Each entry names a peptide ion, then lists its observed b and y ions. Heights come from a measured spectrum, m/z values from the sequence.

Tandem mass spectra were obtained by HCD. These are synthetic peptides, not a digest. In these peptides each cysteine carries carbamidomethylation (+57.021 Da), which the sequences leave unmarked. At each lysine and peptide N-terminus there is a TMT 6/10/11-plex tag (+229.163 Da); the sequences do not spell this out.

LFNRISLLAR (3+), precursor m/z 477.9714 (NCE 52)
175.12 999 [y1]
246.16 160 [y2]
343.25 849 [b1]
359.24 150 [y3]
380.74 200 [b4++]
414.77 20 [y7++]
437.28 40 [b5++]
471.80 40 [y8++]
472.32 80 [y4]
480.80 70 [b6++]
490.32 290 [b2]
537.34 10 [b7++]
545.33 10 [y9++]
559.36 260 [y5]
604.37 150 [b3]
672.44 80 [y6]
760.47 10 [b4]

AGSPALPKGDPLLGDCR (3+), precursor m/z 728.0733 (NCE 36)
175.12 90 [y1]
301.21 80 [b1]
335.15 709 [y2]
358.23 40 [b2]
445.26 170 [b3]
507.20 30 [y4]
590.88 70 [b8++]
613.35 220 [b5]
619.39 30 [b9++]
620.28 30 [y5]
676.90 999 [b10++]
725.43 30 [b11++]
726.43 210 [b6]
728.89 270 [y11++]
781.97 90 [b12++]
785.43 30 [y12++]
830.42 889 [y7]
838.51 50 [b13++]
867.02 20 [b14++]
869.48 60 [y14++]
913.00 10 [y15++]
924.54 260 [b15++]
941.51 40 [y16++]
945.45 10 [y8]
1002.47 30 [y9]
1004.55 30 [b16++]
1456.78 50 [y11]

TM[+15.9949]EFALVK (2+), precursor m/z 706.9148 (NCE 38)
331.22 390 [b1]
376.28 999 [y1]
475.34 480 [y2]
478.25 40 [b2]
588.43 380 [y3]
607.30 100 [b3]
659.47 320 [y4]
754.36 60 [b4]
806.53 270 [y5]
825.40 150 [b5]
935.58 140 [y6]
938.49 130 [b6]
1037.55 90 [b7]
1082.61 30 [y7]

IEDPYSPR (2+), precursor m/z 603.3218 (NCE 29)
175.12 20 [y1]
272.17 20 [y2]
343.25 30 [b1]
472.30 30 [b2]
587.32 929 [b3]
619.32 999 [y5]
734.35 20 [y6]
847.44 20 [b5]
863.39 30 [y7]
934.47 50 [b6]

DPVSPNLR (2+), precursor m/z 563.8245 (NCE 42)
175.12 629 [y1]
288.20 60 [y2]
343.20 20 [y6++]
345.20 999 [b1]
402.25 10 [y3]
442.25 100 [b2]
499.30 100 [y4]
541.32 160 [b3]
586.33 70 [y5]
628.35 220 [b4]
685.40 30 [y6]
782.45 799 [y7]
839.45 90 [b6]
952.53 10 [b7]

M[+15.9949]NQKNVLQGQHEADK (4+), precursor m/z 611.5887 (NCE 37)
376.28 480 [y1]
414.72 500 [y5++]
488.79 70 [b4++]
491.30 310 [y2]
507.26 60 [y7++]
545.81 160 [b5++]
562.34 999 [y3]
584.99 110 [b11+++]
595.34 430 [b6++]
627.84 30 [y9++]
628.01 130 [b12+++]
651.68 50 [b13+++]
651.88 230 [b7++]
689.72 70 [y14+++]
691.38 749 [y4]
715.91 130 [b8++]
744.42 180 [b9++]
808.45 380 [b10++]
828.44 230 [y5]
876.98 40 [b11++]
1013.52 60 [y7]

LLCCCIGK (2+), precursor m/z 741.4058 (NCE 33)
343.25 999 [b1]
376.28 250 [y1]
433.30 709 [y2]
456.34 480 [b2]
546.38 280 [y3]
616.37 260 [b3]
706.41 290 [y4]
776.40 180 [b4]
866.44 420 [y5]
936.43 380 [b5]
1026.47 729 [y6]
1049.51 330 [b6]
1106.54 160 [b7]
1139.56 919 [y7]

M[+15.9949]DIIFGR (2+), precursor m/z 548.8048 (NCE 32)
175.12 642 [y1]
232.14 71 [y2]
379.21 143 [y3]
492.23 357 [b2]
492.29 71 [y4]
605.38 999 [y5]
718.40 357 [b4]
720.40 428 [y6]
865.47 143 [b5]
922.49 143 [b6]

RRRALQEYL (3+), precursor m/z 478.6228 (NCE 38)
132.10 402 [y1]
193.64 14 [b1++]
271.69 14 [b2++]
295.17 166 [y2]
349.74 83 [b3++]
385.26 42 [b4++]
386.27 28 [b1]
441.80 83 [b5++]
505.83 347 [b6++]
570.35 999 [b7++]
651.88 111 [b8++]
892.49 14 [y7]

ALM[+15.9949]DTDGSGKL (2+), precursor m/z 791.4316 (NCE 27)
301.21 250 [b1]
414.29 170 [b2]
489.36 30 [y2]
546.38 80 [y3]
561.33 60 [b3]
633.41 30 [y4]
676.35 480 [b4]
690.43 999 [y5]
725.88 380 [b10++]
777.40 60 [b5]
805.46 130 [y6]
892.43 589 [b6]
906.51 450 [y7]
1021.54 70 [y8]
1036.48 40 [b8]
1093.50 40 [b9]
1168.57 50 [y9]
1281.66 70 [y10]